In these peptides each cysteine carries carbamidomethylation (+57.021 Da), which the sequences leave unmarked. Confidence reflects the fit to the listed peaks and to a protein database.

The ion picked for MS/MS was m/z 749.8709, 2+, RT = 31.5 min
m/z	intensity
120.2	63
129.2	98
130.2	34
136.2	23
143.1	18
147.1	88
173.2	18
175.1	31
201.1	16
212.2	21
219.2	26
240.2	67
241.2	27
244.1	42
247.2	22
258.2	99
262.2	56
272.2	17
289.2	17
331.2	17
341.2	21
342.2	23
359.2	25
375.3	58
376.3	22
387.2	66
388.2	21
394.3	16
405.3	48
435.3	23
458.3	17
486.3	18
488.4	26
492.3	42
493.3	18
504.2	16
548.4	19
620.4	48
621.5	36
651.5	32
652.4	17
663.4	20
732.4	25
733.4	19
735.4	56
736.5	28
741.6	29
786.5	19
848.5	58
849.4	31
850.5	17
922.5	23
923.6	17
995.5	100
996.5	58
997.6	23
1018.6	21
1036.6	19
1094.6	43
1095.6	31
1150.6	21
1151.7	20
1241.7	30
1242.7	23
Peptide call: EQFVFIDKGCQK (99%)
Molecular formula: C67H103N17O20S; Calculated monoisotopic mass: 1497.7286 Da; Mass error: -0.9 ppm; Intensity explained: 56%; Backbone bonds with an ion: 9 of 11; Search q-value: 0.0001; Source protein: ZP domain-containing protein (A0A913X4J0); Location: 215-226; Species: Exaiptasia diaphana; Measured neutral mass: 1497.727 Da; Order not shown by the fragments: E1-Q2, C10-Q11
Marked peaks: 147.1 y1; 435.3 y3; 492.3 y4; 620.4 y5; 735.4 y6; 848.5 y7; 995.5 y8; 1094.6 y9; 1241.7 y10; 258.2 b2; 405.3 b3; 651.5 b5; 129.2 y1-18; 240.2 b2-18; 387.2 b3-18; 486.3 b4-18; 1036.6 a9; 120.2 immonium F; 493.3 y4+i; 652.4 b5+i; 736.5 y6+i; 849.4 y7+i; 996.5 y8+i; 1095.6 y9+i; 1242.7 y10+i

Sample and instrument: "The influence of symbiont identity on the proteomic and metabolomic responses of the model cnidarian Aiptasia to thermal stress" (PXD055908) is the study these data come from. The analysed material came from Exaiptasia diaphana. Experimental condition: material: host tissue fraction (symbionts removed). The proteins had been digested by trypsin. Mass spectrometer Orbitrap Fusion Lumos, fragmentation HCD. Expect fragment mass errors of up to 0.5 m/z.